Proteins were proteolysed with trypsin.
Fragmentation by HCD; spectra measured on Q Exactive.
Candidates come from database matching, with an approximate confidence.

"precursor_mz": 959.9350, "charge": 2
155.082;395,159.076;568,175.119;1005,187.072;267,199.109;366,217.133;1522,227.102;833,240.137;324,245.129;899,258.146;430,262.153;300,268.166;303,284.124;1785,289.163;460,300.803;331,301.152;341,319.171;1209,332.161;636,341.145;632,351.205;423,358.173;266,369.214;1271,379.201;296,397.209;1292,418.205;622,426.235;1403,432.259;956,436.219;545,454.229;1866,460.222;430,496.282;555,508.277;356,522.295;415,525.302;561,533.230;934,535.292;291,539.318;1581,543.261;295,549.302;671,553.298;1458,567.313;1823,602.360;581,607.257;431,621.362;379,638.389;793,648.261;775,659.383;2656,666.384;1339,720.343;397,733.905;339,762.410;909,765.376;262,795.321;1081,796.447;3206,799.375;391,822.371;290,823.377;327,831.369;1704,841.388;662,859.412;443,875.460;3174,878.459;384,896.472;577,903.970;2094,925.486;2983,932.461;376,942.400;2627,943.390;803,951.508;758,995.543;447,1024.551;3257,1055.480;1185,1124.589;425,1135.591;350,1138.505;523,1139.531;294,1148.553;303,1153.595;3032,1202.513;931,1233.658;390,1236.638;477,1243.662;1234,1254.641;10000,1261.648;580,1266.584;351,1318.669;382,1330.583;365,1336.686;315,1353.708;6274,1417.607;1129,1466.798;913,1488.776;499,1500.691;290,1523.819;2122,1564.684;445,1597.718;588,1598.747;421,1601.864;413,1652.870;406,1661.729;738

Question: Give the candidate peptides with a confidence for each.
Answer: TGVPFSQM[Oxidation]IFFDDENR
Posterior probability: 99%

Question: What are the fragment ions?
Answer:
  942.400 y7
  831.369 y13++
  1055.480 y8
  1417.607 y11
  795.321 y6
  175.119 y1
  533.230 y4
  1202.513 y9
  648.261 y5
  1661.729 y13
  418.205 y3
  159.076 b2
  289.163 y2
  1564.684 y12
  258.146 b3
  1330.583 y10
  1266.584 y10-CH4SO
  240.137 b3-H2O
  822.371 y13-H2O++
Probably co-isolated: IGPEGLVTEVEHGGILGSR, 2+, precursor 960.51. Ions: y2 262.153, b3 268.166, y3 319.171, b4 397.209, y4 432.259, b5 454.229, b6 567.313, y6 602.360, y7 659.383, b7 666.384, y8 796.447, b9 896.472, y9 925.486, b10 995.543, y10 1024.551, b11 1124.589, y11 1153.595, y12 1254.641, b12 1261.648, b13 1318.669, y13 1353.708, y14 1466.798, b15 1488.776, y15 1523.819, b16 1601.864, y16 1652.870